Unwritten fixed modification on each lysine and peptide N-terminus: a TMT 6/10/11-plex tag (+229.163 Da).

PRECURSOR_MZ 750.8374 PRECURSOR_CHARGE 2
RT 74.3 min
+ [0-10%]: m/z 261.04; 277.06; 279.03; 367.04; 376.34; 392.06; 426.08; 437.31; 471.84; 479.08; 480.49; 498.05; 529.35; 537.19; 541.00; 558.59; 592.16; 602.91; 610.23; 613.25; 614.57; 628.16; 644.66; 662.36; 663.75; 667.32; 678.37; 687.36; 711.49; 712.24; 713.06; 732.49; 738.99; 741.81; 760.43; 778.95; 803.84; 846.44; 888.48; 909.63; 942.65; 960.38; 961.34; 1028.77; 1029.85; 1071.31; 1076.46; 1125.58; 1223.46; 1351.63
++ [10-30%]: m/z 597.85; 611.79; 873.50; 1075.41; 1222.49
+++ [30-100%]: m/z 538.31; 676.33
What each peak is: 261.04: y2-18; 279.03: y2; 426.08: y3; 538.31: b7^2; 611.79: b8^2; 613.25: b3; 628.16: y5; 676.33: b9^2; 741.81: prec-18^2; 760.43: b4; 873.50: b5; 960.38: b6; 961.34: b6 isotope; 1075.41: b7; 1076.46: b7 isotope; 1222.49: b8; 1223.46: b8 isotope
Putative peptide: HMDFLSDFEM (prob. 0.99)
Molecular formula: C64[13C]4H98N13[15N]O20S2; Explained intensity: 72%; Backbone bonds with an ion: 7 of 9; Source protein: Protein IWS1 homolog (IWS1, Q96ST2); Taxon: Homo sapiens; Neutral mass: 1499.660 Da; Termini: one end was not made by the enzyme; Order not shown by the fragments: H1-D3

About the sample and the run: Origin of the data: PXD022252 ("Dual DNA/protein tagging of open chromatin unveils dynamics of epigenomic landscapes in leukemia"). The sample is from Homo sapiens. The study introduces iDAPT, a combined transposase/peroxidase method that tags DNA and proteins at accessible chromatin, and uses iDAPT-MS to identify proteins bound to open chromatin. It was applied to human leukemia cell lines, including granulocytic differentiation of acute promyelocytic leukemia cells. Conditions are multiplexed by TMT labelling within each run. Recorded for this sample: material: nuclear lysate; extract: streptavidin enrichment of biotin-tagged chromatin proteins. Proteolytic enzyme: trypsin. Instrument: LTQ Orbitrap; fragmentation: CID. The fragment scans are low resolution (about ±0.5 m/z).